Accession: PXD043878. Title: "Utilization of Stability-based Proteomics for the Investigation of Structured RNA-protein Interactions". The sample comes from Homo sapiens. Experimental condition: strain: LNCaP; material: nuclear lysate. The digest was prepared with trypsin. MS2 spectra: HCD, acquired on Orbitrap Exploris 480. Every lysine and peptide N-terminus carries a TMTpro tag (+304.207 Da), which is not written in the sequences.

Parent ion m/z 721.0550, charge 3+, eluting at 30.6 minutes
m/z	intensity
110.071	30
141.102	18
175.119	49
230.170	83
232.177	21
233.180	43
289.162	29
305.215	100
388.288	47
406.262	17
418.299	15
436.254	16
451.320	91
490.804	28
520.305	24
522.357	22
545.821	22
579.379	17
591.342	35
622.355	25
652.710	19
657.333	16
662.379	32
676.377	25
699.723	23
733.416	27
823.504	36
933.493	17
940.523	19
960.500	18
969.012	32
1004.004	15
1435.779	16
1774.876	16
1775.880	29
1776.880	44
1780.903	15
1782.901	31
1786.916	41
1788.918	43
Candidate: TNAAAM[+15.9949]NMGRPFQK
Reliability: 55%
Also possible: TNAAAMNM[+15.9949]GRPFQK (confidence 40%)
The site of the modification is ambiguous.
Taxon: Homo sapiens
Observed mass: 2160.143 Da
Ion assignments for the first candidate:
whole tag 305.215
b1 406.262
y1 451.320
b2 520.305
y2 579.379
b3 591.342
b4 662.379
p-CH4SO^3 699.723
b5 733.416
y4 823.504
y10-CH4SO 1435.779